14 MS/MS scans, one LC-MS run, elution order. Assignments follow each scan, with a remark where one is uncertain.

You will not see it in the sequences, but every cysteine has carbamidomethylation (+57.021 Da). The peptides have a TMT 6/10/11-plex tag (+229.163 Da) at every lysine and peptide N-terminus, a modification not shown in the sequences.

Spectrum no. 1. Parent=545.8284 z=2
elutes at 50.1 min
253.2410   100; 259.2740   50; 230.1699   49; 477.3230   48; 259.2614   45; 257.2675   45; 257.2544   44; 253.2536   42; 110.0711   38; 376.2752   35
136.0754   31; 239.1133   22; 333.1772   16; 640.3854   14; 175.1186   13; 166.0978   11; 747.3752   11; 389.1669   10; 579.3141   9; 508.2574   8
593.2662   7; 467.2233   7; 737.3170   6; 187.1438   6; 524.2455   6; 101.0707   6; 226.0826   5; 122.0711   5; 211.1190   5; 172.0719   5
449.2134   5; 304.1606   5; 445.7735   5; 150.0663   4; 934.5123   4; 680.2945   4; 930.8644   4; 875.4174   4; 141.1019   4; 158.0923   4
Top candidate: unidentified
Observed mass: 1089.642 Da

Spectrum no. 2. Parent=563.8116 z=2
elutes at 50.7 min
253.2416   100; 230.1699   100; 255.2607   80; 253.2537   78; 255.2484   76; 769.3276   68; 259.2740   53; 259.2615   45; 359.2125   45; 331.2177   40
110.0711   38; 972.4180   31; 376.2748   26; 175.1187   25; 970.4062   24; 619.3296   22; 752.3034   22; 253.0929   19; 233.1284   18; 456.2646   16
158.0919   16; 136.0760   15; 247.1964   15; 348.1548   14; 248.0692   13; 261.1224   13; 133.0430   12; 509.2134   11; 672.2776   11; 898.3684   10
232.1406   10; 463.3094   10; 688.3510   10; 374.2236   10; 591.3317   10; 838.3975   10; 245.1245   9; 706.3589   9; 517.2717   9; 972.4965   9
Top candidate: unknown
Observed mass: 1125.609 Da
Some peaks fit a peptide that may have been co-isolated: EPYSCSR/2 at m/z 564.27, with 175.1187 -> y1; 456.2646 -> b2; 509.2134 -> y4; 619.3296 -> b3; 672.2776 -> y5; 706.3589 -> b4; 769.3276 -> y6

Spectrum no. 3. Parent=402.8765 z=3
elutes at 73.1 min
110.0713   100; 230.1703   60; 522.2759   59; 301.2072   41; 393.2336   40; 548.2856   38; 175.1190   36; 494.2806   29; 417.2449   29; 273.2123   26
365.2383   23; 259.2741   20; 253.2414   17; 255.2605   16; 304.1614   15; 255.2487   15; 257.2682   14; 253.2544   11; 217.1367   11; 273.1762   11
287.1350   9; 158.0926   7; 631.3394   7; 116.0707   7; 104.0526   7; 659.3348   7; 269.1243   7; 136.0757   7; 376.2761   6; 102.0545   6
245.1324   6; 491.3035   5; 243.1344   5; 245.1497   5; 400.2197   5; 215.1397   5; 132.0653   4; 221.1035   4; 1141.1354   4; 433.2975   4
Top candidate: YEHMLER (good)
Precursor error: +0.9 ppm | Explained intensity: 70% | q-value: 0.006 | Observed mass: 1205.608 Da
Peaks accounted for: 175.1190 -> y1; 304.1614 -> y2; 417.2449 -> y3; 548.2856 -> y4; 393.2336 -> b1; 522.2759 -> b2; 659.3348 -> b3; 158.0926 -> y1-NH3; 287.1350 -> y2-NH3; 400.2197 -> y3-NH3; 365.2383 -> a1; 494.2806 -> a2; 631.3394 -> a3; 215.1397 -> LE-CO internal; 217.1367 -> ML-CO internal; 243.1344 -> LE internal; 245.1324 -> ML internal; 102.0545 -> E immonium; 104.0526 -> M immonium; 110.0713 -> H immonium; 136.0757 -> Y immonium; 230.1703 -> whole tag

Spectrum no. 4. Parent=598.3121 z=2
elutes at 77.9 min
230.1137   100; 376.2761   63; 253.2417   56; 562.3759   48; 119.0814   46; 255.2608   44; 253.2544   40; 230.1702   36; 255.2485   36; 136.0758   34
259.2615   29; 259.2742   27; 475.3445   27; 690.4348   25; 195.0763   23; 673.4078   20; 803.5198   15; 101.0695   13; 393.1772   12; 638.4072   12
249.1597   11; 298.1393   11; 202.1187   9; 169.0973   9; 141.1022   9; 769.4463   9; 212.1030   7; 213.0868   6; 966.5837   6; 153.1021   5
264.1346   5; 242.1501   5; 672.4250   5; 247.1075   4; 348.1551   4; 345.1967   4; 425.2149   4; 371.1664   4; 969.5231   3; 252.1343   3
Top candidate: no confident match
Observed mass: 1194.610 Da

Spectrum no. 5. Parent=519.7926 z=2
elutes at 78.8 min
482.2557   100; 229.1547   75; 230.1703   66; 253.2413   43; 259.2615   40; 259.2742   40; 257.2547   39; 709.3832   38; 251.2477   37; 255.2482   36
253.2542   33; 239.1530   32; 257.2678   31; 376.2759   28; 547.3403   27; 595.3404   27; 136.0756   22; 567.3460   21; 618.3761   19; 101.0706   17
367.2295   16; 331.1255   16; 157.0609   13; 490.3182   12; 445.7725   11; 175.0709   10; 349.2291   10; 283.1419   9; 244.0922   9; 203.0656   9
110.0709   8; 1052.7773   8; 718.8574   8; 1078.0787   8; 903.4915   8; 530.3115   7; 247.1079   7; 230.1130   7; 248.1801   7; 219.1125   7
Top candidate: HDINTPI (fair)
Observed mass: 1037.571 Da
Peaks accounted for: 229.1547 -> y2; 367.2295 -> b1; 482.2557 -> b2; 595.3404 -> b3; 709.3832 -> b4; 567.3460 -> a3; 110.0709 -> H immonium; 230.1703 -> whole tag

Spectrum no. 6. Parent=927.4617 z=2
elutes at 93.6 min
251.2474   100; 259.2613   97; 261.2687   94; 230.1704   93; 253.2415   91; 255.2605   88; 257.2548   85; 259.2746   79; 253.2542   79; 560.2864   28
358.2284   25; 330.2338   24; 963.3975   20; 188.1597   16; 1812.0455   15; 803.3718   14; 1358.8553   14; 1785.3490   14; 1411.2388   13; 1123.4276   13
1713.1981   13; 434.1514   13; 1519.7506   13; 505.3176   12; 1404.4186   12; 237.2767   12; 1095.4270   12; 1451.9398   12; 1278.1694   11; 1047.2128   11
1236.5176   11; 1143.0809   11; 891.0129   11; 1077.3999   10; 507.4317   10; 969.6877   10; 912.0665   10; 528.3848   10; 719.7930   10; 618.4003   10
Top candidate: QSDNECCILKE (good)
Precursor error: +1.3 ppm | Explained intensity: 21% | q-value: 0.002 | Observed mass: 1852.909 Da
Peaks accounted for: 505.3176 -> y2; 618.4003 -> y3; 358.2284 -> b1; 560.2864 -> b3; 803.3718 -> b5; 963.3975 -> b6; 1123.4276 -> b7; 1236.5176 -> b8; 330.2338 -> a1; 230.1704 -> whole tag

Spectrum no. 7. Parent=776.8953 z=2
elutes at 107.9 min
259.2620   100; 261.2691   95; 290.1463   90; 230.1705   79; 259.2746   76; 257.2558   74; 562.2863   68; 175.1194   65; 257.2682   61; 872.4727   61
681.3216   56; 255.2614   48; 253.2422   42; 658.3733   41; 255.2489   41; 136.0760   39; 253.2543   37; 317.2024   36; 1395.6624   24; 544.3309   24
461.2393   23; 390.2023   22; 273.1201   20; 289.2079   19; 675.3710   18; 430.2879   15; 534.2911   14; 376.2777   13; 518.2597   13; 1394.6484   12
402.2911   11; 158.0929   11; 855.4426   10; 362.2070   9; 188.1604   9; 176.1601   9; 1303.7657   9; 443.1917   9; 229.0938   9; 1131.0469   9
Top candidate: SLNNVDYLDDR (firm)
Precursor error: +1.8 ppm | Explained intensity: 42% | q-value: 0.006 | Observed mass: 1551.776 Da
Peaks accounted for: 175.1194 -> y1; 290.1463 -> y2; 518.2597 -> y4; 681.3216 -> y5; 317.2024 -> b1; 430.2879 -> b2; 544.3309 -> b3; 658.3733 -> b4; 872.4727 -> b6; 158.0929 -> y1-NH3; 273.1201 -> y2-NH3; 855.4426 -> b6-NH3; 289.2079 -> a1; 402.2911 -> a2; 443.1917 -> NNVD internal; 136.0760 -> Y immonium; 230.1705 -> whole tag

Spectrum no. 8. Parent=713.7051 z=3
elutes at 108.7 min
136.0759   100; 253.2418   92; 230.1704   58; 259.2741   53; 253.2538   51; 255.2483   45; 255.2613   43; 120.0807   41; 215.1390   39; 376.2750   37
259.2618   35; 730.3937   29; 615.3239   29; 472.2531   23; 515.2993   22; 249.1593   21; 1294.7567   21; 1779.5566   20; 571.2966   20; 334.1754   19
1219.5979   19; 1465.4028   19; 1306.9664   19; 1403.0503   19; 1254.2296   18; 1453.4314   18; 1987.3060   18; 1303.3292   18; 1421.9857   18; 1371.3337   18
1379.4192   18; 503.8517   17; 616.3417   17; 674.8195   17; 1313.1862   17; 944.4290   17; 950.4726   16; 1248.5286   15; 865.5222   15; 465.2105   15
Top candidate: unknown
Observed mass: 2138.093 Da

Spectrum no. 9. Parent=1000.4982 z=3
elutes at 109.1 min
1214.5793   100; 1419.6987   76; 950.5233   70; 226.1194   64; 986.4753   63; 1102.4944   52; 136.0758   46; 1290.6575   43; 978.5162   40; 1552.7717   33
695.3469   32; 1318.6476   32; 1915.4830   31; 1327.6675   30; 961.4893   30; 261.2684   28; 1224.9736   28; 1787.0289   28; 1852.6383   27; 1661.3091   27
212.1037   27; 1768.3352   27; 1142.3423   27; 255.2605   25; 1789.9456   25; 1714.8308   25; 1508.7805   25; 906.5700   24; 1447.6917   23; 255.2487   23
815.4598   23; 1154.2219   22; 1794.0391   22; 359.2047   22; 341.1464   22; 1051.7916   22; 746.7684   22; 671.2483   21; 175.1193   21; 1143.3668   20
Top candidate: RQTEAYPGGEEPQILDYQTQQYR (good)
Precursor error: +3.5 ppm | Explained intensity: 53% | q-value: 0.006 | Observed mass: 2998.473 Da
Peaks accounted for: 175.1193 -> y1; 695.3469 -> y5; 986.4753 -> y7; 1214.5793 -> y9; 1327.6675 -> y10; 1552.7717 -> y12; 815.4598 -> b5; 978.5162 -> b6; 1318.6476 -> b10; 1447.6917 -> b11; 961.4893 -> b6-NH3; 950.5233 -> a6; 1290.6575 -> a10; 1419.6987 -> a11; 212.1037 -> PGG internal; 341.1464 -> PGGE internal; 136.0758 -> Y immonium

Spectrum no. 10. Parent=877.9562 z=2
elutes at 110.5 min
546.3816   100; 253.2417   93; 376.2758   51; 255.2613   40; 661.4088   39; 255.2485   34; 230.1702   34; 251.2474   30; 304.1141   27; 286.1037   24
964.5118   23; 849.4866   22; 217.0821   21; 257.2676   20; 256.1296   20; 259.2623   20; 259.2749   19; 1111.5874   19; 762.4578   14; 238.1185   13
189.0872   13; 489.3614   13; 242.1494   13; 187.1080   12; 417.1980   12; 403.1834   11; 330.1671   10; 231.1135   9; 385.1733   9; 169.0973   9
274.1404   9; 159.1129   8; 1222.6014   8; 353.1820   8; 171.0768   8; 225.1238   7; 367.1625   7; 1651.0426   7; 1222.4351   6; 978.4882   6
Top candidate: none found
Observed mass: 1753.898 Da

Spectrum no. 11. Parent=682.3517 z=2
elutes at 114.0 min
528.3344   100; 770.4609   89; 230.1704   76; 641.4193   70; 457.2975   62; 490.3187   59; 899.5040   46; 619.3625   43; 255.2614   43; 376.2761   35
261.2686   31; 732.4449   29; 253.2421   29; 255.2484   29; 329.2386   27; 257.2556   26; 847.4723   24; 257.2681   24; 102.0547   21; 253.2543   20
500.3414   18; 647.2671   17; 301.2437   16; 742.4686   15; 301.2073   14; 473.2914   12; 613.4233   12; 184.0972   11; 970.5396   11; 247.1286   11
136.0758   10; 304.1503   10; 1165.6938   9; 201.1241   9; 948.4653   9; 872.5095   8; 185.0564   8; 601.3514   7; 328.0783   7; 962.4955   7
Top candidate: no confident match
Observed mass: 1362.689 Da

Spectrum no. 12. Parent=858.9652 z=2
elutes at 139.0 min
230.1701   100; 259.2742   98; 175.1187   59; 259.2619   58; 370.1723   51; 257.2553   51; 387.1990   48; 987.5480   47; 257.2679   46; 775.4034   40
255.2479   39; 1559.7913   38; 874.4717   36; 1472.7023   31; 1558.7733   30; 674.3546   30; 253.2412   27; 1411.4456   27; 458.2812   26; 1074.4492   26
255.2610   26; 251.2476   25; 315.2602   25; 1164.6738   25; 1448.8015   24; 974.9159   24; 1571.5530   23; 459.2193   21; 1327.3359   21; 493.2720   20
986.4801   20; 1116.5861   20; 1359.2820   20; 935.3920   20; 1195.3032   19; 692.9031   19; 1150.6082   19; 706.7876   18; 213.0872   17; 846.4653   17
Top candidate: IDTDTVLETIPDR (good)
Precursor error: +0.8 ppm | Explained intensity: 35% | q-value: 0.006 | Observed mass: 1715.916 Da
Peaks accounted for: 175.1187 -> y1; 387.1990 -> y3; 458.2812 -> b2; 674.3546 -> b4; 775.4034 -> b5; 874.4717 -> b6; 987.5480 -> b7; 370.1723 -> y3-NH3; 315.2602 -> a1; 230.1701 -> whole tag

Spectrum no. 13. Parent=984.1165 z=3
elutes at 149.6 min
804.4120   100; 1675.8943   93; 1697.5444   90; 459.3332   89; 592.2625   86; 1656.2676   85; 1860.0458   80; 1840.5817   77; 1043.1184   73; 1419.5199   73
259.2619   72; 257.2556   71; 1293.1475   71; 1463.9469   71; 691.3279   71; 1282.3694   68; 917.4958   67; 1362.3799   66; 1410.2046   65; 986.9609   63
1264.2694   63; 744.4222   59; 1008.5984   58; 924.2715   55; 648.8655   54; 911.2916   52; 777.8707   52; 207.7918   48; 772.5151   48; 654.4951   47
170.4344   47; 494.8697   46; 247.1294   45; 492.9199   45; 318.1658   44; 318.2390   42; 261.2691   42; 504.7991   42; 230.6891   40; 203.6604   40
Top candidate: unidentified
Observed mass: 2949.328 Da

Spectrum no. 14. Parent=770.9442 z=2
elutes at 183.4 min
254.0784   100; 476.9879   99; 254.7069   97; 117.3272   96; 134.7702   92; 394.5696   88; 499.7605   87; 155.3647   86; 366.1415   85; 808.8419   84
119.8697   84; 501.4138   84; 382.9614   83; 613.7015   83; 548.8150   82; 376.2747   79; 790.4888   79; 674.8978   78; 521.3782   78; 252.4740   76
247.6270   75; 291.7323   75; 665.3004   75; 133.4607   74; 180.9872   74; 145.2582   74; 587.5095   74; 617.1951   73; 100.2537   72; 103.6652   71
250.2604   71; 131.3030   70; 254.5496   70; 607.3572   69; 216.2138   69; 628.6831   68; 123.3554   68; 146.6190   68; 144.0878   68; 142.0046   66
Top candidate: no reliable match
Observed mass: 1539.874 Da

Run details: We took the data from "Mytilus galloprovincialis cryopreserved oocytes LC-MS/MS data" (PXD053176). The sample is from Mytilus galloprovincialis. Experimental condition: material: oocytes; multiplexed conditions: seawater control, DMSO 1.5 M, ethylene glycol 1.5 M, each cryoprotectant with flash freezing or monitored slow freezing; fraction: 2. The digesting enzyme was trypsin. MS instrument: LTQ Orbitrap Elite.